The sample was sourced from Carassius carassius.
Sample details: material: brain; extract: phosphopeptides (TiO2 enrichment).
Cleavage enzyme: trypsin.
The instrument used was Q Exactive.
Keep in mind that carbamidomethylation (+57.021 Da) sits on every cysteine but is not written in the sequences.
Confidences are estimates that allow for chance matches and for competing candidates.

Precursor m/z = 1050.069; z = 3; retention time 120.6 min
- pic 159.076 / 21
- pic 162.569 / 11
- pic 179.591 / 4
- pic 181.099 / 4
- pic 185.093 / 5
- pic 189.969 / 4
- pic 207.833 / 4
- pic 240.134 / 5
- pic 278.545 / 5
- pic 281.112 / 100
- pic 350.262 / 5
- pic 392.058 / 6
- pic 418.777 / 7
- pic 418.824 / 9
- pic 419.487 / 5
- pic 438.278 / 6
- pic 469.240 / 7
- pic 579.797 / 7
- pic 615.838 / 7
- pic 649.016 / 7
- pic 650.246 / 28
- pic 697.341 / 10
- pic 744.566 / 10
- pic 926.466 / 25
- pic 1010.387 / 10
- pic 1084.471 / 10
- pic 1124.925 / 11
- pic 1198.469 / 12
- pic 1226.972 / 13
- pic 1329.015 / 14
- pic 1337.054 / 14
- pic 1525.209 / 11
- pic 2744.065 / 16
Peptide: SAAPAAKEEAPKEES[Phospho]EES[Phospho]DDDM[Oxidation]GFGLFD
Conf.: 0.90
Modifications: phosphorylation on S15, phosphorylation on S18 and oxidation on M22
Calculated mass: 3147.1829 Da
Share of listed intensity explained: 51%
Protein match: 60S acidic ribosomal protein P0 (LOC113070225, A0A6P6MS58)
Neutral mass: 3147.185 Da
Stretches of unproven order: S1-A2, A3-A6, K7-A10, P11-L26, F27-D28
Peak labels:
m/z 281.112: y2
m/z 159.076: b2
m/z 469.240: b6
m/z 926.466: b10
m/z 1124.925: b21-H3PO4++
m/z 1198.469: b22-H3PO4++
m/z 1226.972: b23-H3PO4++
m/z 1329.015: b25-H3PO4++
m/z 240.134: internal-AAP